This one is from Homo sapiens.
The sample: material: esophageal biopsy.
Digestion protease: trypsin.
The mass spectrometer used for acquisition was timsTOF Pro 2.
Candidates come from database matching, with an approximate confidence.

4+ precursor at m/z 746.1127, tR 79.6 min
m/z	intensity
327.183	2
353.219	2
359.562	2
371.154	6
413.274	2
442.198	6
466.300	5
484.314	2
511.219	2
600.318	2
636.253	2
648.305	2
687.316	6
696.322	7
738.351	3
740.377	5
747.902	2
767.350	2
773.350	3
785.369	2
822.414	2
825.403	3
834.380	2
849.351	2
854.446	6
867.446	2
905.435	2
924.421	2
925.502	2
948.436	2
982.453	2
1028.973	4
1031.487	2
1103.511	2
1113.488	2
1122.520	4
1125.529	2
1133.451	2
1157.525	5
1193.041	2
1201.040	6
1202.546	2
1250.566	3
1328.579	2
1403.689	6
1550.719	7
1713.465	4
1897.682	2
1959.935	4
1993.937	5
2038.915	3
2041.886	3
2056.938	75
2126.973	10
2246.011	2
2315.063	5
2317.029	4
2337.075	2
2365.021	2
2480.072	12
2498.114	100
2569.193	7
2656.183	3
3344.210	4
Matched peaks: internal-PSAD (371.154); b4 (413.274); b5-18 (466.300); b5 (484.314); y13-17^2 (767.350); y14^2 (825.403); b9 (854.446); y7 (867.446); b10 (925.502); y17^2 (1028.973); y19-17^2 (1113.488); y20-64^2 (1125.529); y20^2 (1157.525); y21^2 (1201.040); y24^2 (1328.579); y12 (1403.689); y13 (1550.719); y17-18 (2038.915); y17 (2056.938); y21-64 (2337.075); y22 (2498.114); y23 (2569.193); y24 (2656.183)
Match: VIISAPSADAPM[Dioxidation]FVM[Oxidation]GVNHEKYDNSLK, less likely, 35%
Neutral mass: 2980.422 Da